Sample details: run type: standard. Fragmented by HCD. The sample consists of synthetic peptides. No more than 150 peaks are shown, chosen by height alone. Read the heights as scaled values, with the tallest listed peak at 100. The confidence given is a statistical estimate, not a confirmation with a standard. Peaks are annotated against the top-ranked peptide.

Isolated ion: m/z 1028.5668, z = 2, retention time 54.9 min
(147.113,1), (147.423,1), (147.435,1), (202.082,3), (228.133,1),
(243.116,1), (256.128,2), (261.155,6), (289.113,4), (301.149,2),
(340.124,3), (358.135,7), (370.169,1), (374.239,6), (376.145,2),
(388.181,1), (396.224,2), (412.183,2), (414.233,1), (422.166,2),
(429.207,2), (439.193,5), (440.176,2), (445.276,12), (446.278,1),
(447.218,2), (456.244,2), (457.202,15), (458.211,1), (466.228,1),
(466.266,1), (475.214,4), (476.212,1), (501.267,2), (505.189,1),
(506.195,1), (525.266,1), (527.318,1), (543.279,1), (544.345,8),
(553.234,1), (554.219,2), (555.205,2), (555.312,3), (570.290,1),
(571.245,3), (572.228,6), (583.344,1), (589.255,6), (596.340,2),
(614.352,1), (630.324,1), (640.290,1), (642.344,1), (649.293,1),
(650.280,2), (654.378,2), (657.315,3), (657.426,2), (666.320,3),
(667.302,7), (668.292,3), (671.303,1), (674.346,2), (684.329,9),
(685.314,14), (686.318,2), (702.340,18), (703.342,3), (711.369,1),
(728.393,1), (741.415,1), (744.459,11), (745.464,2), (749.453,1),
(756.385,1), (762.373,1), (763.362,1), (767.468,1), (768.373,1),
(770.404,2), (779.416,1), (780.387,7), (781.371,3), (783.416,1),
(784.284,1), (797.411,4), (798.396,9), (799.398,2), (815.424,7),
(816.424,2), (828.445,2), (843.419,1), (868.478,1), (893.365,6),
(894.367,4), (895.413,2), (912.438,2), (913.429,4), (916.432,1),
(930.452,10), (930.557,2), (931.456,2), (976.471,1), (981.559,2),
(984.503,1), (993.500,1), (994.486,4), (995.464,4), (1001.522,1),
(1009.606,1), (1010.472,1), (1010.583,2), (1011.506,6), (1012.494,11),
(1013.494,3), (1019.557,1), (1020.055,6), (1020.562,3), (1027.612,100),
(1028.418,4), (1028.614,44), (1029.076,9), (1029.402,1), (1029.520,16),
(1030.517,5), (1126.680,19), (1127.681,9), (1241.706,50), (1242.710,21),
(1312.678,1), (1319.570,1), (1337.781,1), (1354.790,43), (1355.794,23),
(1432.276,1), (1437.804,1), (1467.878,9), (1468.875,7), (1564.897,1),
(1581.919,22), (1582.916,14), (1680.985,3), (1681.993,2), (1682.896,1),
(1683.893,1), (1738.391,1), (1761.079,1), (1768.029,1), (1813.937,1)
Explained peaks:
147.113  y1+
261.155  y2+
374.239  y3+
445.276  y4+
544.345  y5+
657.426  y6+
744.459  y7+
930.557  y9+
1126.680  y11+
1241.706  y12+
1354.790  y13+
1467.878  y14+
1581.919  y15+
1680.985  y16+
1768.029  y17+
202.082  b2+
289.113  b3+
376.145  b4+
475.214  b5+
589.255  b6+
702.340  b7+
815.424  b8+
930.452  b9+
1312.678  b13+
1682.896  b17+
527.318  y5-NH3+
1009.606  y10-H2O+
1010.583  y10-NH3+
1564.897  y15-NH3+
358.135  b4-H2O+
457.202  b5-H2O+
571.245  b6-H2O+
572.228  b6-NH3+
684.329  b7-H2O+
685.314  b7-NH3+
797.411  b8-H2O+
798.396  b8-NH3+
912.438  b9-H2O+
913.429  b9-NH3+
1011.506  b10-H2O+
1012.494  b10-NH3+
447.218  a5+
674.346  a7+
1019.557  parent-H2O++
1020.055  parent-NH3++
228.133  int(NL)
301.149  int(SVN)
388.181  int(NSSV)
414.233  int(SVNL)
456.244  int(NLLD)
583.344  int(PSVSIV)
446.278  y4+ isotope
686.318  b7-NH3+ isotope
703.342  b7+ isotope
745.464  y7+ isotope
799.398  b8-NH3+ isotope
816.424  b8+ isotope
931.456  b9+ isotope
1013.494  b10-NH3+ isotope
1020.562  parent-NH3++ isotope
1127.681  y11+ isotope
1242.710  y12+ isotope
1355.794  y13+ isotope
1468.875  y14+ isotope
1582.916  y15+ isotope
1681.993  y16+ isotope
1683.893  b17+ isotope
Peptide: SNSSVNLLDVPSVSIVALNK
Match confidence: 0.99
Alternatives: none
PTMs: none
Calculated mass: 2055.1212 Da
Mass error: -1.0 ppm
Explained intensity: 59%
Bond coverage: 16 of 19
Observed mass: 2055.119 Da